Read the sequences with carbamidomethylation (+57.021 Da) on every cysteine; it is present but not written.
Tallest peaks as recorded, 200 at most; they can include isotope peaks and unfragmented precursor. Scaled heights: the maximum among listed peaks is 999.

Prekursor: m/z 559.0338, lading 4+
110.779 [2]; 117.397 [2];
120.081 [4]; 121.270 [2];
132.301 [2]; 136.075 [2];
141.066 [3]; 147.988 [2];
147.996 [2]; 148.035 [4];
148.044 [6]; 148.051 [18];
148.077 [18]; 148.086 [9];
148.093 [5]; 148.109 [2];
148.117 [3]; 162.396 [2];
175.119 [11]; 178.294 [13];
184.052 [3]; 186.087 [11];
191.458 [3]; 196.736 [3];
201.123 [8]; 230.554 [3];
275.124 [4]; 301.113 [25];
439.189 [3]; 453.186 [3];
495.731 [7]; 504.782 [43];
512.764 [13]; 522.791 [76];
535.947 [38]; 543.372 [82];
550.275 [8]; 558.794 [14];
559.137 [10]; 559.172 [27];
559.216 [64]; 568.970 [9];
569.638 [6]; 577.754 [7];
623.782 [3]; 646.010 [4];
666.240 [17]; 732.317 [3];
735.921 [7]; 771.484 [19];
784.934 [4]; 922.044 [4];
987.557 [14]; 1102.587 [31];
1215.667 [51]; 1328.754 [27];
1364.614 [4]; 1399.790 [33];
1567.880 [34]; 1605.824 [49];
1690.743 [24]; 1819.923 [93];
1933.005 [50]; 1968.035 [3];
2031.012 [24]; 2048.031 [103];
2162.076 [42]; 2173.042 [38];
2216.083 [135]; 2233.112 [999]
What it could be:
* ANDIDVPAALIDSEIDVLRR, carrying a calcium ion in place of two protons (+37.947 Da) at an undetermined site [very likely, 90%]
Neutral mass: 2232.106 Da
Fragment matches: 2233.112 -> p, 2048.031 -> y18, 1819.923 -> y16, 543.372 -> y4, 1215.667 -> y10, 1933.005 -> y17, 2162.076 -> y19, 1567.880 -> y14, 1399.790 -> y12, 1102.587 -> y9, 1328.754 -> y11, 301.113 -> b3, 1690.743 -> b16, 2031.012 -> y18-NH3, 771.484 -> y6, 666.240 -> b6, 987.557 -> y8, 512.764 -> y18^4, 186.087 -> b2, 175.119 -> y1, 735.921 -> y13^2

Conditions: Peptides were generated by digestion with trypsin. What were the spectra measured on? Orbitrap Fusion Lumos. Note that fragments of known charge are reported as if singly charged.